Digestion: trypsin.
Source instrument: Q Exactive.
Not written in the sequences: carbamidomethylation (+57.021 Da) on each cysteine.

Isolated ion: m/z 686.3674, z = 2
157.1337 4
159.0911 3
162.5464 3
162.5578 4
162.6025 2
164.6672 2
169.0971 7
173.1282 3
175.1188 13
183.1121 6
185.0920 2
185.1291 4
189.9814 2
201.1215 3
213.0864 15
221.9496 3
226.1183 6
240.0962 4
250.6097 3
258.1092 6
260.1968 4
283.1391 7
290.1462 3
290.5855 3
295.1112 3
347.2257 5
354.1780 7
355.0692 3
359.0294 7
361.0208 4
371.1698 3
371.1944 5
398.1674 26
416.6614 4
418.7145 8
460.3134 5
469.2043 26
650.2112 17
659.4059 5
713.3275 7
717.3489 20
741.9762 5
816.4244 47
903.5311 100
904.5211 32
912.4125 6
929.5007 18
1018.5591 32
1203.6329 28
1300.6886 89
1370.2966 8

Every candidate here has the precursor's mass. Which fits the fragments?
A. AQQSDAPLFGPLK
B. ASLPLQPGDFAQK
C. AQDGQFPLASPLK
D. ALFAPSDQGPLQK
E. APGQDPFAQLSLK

Answer: E

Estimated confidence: near certain
Fragment assignments: {"b2": 169.0971, "int(LS-CO)": 173.1282, "int(LS-H2O)": 183.1121, "int(DP-CO)": 185.0920, "int(LS)": 201.1215, "int(DP)": 213.0864, "b3": 226.1183, "y2": 260.1968, "int(PGQ)": 283.1391, "y3": 347.2257, "b4": 354.1780, "int(PGQD)": 398.1674, "y4": 460.3134, "b5": 469.2043, "y6": 659.4059, "b7": 713.3275, "y8": 903.5311, "b9": 912.4125, "y9": 1018.5591, "y11": 1203.6329, "y12": 1300.6886}